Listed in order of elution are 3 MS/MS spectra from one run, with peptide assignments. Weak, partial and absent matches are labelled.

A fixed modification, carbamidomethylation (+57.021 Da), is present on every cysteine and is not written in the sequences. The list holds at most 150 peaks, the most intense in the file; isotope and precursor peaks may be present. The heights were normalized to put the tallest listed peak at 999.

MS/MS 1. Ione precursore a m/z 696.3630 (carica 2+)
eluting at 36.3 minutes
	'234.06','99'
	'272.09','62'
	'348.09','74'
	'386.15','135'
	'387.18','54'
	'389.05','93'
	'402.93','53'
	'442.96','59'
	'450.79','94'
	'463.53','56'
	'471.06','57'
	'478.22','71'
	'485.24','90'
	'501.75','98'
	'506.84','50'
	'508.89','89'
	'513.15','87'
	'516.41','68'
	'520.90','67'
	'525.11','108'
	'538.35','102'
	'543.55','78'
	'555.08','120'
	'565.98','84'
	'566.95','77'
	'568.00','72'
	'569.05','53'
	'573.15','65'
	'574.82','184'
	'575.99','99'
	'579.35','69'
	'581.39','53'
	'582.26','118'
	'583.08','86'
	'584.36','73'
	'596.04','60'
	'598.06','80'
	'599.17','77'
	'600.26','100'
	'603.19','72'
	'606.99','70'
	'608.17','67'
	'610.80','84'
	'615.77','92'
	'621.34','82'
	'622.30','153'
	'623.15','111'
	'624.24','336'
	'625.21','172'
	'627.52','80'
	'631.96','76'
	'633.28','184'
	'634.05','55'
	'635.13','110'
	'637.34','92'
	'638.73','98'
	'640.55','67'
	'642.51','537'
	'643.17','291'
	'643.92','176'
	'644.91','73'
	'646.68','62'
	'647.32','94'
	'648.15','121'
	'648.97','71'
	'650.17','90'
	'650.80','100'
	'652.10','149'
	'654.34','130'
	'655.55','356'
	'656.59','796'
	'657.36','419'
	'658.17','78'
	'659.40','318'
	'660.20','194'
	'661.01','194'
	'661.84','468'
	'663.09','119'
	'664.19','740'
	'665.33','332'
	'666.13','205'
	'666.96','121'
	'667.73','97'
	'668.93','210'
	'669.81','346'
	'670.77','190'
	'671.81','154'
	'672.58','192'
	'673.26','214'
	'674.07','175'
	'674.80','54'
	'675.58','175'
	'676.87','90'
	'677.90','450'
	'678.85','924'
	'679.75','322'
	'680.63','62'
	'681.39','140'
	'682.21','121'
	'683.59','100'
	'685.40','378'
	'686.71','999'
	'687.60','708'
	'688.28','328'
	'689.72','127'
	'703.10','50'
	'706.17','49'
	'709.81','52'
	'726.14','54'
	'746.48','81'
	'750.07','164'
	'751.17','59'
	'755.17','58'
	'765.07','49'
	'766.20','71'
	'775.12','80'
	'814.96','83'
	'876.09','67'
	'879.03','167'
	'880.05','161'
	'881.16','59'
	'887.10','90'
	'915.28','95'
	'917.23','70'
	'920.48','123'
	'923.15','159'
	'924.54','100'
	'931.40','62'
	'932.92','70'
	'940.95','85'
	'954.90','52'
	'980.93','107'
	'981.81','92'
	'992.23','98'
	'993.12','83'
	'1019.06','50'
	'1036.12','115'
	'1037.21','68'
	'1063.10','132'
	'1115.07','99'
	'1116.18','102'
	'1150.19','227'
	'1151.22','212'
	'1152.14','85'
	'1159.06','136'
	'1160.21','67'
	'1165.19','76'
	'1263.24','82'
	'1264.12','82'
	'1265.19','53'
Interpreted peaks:
| m/z | ion |
|---|---|
| 234.06 | y2 +SK |
| 348.09 | y3 +N |
| 513.15 | b5 |
| 642.51 | b6 +E |
| 688.28 | precursor-NH3(2+) |
Call: KLSAIESWENSK - probable, 90%
Cleavages seen: 4 of 11
Precursor neutral mass: 1390.711 Da

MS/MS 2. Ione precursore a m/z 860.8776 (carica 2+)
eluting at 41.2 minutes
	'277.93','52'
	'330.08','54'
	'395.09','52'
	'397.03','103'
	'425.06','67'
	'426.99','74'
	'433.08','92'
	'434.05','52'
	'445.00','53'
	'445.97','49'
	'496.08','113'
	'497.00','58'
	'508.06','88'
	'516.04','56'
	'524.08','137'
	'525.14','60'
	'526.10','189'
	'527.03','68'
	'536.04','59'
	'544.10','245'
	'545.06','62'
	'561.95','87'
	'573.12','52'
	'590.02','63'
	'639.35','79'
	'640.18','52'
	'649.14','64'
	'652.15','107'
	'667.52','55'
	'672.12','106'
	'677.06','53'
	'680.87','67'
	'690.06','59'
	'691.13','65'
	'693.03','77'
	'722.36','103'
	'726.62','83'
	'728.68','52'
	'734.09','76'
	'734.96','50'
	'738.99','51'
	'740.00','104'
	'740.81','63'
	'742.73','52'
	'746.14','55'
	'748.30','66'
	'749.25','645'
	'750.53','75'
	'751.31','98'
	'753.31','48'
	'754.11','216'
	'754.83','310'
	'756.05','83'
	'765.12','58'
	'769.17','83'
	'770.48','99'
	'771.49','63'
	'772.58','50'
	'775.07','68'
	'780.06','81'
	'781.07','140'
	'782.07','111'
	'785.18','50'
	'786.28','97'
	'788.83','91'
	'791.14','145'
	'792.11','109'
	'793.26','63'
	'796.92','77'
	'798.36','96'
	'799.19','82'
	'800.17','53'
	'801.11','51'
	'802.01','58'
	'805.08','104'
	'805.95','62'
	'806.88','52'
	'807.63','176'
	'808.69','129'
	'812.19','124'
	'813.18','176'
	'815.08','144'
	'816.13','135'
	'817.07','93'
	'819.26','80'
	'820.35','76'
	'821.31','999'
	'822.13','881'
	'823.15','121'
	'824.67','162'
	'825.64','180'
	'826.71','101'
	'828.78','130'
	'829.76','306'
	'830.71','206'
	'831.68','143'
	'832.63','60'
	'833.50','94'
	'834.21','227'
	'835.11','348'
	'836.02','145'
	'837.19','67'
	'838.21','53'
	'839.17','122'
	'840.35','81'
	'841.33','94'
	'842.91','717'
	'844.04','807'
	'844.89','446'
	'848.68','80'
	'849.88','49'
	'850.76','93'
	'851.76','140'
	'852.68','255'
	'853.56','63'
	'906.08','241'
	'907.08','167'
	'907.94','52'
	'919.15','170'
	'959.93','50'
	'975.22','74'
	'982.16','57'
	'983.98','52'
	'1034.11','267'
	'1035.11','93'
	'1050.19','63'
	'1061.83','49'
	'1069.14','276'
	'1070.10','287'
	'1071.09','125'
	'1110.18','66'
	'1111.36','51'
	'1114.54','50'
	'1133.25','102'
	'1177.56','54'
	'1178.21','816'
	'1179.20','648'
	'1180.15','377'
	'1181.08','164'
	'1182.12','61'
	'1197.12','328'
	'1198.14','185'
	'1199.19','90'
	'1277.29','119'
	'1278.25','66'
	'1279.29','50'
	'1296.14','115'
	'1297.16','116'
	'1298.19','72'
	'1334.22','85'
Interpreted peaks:
| m/z | ion |
|---|---|
| 433.08 | y4 |
| 561.95 | y5 +E |
| 677.06 | y6 +D |
| 791.14 | y7 +N |
| 906.08 | y8 +D |
| 1069.14 | y9 +Y |
| 1197.12 | y10 +Q |
| 722.36 | y12(2+) +FV |
| 277.93 | b3 +GYG |
| 425.06 | b4 +F |
| 524.08 | b5 +V |
| 652.15 | b6 +Q |
| 815.08 | b7 +Y |
| 397.03 | a4 |
| 496.08 | a5 |
| 851.76 | precursor-H2O(2+) |
| 525.14 | b5 iso1 |
| 907.08 | y8 iso1 |
| 1198.14 | y10 iso1 |
Call: GYGFVQYDNDESAQK - confident, 99%
Cleavages seen: 9 of 14
Precursor neutral mass: 1719.741 Da

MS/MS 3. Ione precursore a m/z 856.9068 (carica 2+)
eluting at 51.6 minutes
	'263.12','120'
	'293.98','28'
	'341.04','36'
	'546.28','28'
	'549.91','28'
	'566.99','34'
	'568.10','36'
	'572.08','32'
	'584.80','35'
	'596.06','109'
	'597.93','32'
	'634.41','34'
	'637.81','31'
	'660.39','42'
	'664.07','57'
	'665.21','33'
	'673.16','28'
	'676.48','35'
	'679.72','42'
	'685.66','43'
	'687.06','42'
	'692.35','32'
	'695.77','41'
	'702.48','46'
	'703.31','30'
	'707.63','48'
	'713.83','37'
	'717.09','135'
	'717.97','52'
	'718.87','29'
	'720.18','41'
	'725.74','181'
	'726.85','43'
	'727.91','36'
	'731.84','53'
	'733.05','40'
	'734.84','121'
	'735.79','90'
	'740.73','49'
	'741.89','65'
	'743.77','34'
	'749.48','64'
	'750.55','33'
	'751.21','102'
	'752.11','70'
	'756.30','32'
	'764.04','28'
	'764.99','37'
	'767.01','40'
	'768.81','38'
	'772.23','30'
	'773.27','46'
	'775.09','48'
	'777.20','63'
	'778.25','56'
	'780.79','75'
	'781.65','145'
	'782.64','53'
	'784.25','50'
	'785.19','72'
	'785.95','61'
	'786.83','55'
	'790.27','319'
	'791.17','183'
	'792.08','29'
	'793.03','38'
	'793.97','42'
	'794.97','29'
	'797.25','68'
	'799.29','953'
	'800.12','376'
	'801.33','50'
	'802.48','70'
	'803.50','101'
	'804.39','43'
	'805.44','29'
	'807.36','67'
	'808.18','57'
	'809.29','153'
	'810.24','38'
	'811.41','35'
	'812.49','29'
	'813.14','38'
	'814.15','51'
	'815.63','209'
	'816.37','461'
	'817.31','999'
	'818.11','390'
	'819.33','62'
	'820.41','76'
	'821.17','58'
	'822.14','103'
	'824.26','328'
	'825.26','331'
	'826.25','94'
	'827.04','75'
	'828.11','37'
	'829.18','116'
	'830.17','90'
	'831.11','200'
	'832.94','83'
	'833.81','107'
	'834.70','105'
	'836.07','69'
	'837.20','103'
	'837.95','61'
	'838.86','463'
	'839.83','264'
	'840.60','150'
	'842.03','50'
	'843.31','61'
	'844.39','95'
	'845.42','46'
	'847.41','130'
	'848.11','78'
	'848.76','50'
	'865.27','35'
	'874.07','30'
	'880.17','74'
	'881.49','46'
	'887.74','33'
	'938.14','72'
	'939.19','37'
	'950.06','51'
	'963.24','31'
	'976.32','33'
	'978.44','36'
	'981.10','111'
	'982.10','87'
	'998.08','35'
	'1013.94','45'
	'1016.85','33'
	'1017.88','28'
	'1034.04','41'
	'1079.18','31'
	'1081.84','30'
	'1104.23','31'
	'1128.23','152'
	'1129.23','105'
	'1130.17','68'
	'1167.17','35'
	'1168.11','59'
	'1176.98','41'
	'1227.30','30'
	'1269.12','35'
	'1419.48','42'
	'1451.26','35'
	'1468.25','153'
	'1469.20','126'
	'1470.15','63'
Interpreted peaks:
| m/z | ion |
|---|---|
| 751.21 | y6 |
Call: LGADEVFTESQLEM(ox)K - likely, 75%
Precursor neutral mass: 1711.799 Da

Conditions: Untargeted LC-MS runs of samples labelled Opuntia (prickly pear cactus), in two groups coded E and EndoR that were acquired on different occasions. Cleavage enzyme: trypsin. These are CID spectra. Fragments were measured at unit resolution, so match them within 0.5 m/z.